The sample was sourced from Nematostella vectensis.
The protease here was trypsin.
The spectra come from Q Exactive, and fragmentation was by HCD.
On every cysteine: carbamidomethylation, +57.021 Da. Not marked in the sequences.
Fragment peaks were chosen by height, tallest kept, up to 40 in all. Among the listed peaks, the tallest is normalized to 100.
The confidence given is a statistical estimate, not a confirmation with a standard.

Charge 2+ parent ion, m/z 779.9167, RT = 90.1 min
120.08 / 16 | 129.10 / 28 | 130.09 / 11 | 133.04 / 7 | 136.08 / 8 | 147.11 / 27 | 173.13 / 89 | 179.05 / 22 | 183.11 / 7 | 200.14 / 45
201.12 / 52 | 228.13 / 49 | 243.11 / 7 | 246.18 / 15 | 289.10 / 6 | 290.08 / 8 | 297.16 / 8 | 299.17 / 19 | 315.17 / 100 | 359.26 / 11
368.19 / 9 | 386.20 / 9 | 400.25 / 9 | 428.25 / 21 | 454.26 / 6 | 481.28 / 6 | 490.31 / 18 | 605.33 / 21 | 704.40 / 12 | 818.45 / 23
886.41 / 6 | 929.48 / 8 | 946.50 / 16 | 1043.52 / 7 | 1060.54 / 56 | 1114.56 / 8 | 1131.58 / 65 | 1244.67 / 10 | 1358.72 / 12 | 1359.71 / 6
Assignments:
147.11: y1
246.18: y2
359.26: y3
605.33: y5
704.40: y6
818.45: y7
946.50: y8
1060.54: y9
1131.58: y10
1244.67: y11
1358.72: y12
201.12: b2
315.17: b3
428.25: b4
129.10: y1-18
130.09: y1-17
929.48: y8-17
1043.52: y9-17
1114.56: y10-17
183.11: b2-18
297.16: b3-18
481.28: b5-18
173.13: a2
400.25: a4
200.14: internal IN-28
228.13: internal IN
243.11: internal NQ
299.17: internal NLA
Putative peptide: SINLANQNVDMLVK, probability 99%
PTMs: none
Monoisotopic mass: 1557.8185 Da
Bond coverage: 11 of 13
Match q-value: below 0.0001
Protein: Matrin-type domain-containing protein (NEMVEDRAFT_v1g238693, A7RJ77)
Residues: 395-408
Organism: Nematostella vectensis
Measured neutral mass: 1557.819 Da
Order not fixed by the main ion series: S1-I2, D10-M11